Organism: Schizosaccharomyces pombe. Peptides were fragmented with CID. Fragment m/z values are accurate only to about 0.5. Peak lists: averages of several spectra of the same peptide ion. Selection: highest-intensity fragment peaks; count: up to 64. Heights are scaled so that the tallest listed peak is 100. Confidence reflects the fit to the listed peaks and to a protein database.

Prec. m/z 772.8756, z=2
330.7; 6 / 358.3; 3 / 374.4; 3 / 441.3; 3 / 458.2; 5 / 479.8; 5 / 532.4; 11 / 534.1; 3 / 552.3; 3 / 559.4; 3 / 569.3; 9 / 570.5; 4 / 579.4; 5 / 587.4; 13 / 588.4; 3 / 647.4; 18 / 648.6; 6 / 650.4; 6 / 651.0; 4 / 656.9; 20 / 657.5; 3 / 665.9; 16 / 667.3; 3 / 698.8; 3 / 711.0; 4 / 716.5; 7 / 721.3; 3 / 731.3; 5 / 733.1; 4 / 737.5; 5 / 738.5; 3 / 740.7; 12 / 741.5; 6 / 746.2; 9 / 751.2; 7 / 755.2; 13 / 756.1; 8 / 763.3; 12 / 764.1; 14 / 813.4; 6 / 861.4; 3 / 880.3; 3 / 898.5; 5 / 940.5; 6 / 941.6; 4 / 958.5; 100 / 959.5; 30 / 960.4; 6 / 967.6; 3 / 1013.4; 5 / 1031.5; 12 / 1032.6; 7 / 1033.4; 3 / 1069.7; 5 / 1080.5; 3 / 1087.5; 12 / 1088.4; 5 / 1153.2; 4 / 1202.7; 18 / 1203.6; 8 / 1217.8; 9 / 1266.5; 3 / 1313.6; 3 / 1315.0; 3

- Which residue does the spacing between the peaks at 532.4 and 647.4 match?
  Gap 115.0: aspartate (D), residue mass 115.0.

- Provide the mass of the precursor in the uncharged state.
  Multiplying (m/z − 1.00728) by 2 gives a neutral mass of 1543.737 Da.

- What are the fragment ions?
  y9: 958.5
y9 isotope: 959.5
y12-H2O 2+: 656.9
y6: 647.4
y11: 1202.7
y12 2+: 665.9
precursor-H2O 2+: 764.1
b5: 587.4
y10: 1087.5
y5: 532.4
b5-H2O: 569.3
y7: 746.2
y11 isotope: 1203.6
y13 2+: 716.5
y9-H2O: 940.5
y6 isotope: 648.6
y10 isotope: 1088.4
b9: 1013.4
y10-H2O: 1069.7
b8: 898.5
y3: 374.4
y8: 861.4
a5: 559.4
y12-NH3: 1313.6
b5 isotope: 588.4
b12-H2O: 1266.5
b4-NH3: 441.3
b6-NH3: 667.3

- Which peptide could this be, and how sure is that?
    ITQDEPDVDGTINK: near certain

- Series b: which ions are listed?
  b5, b8 and b9.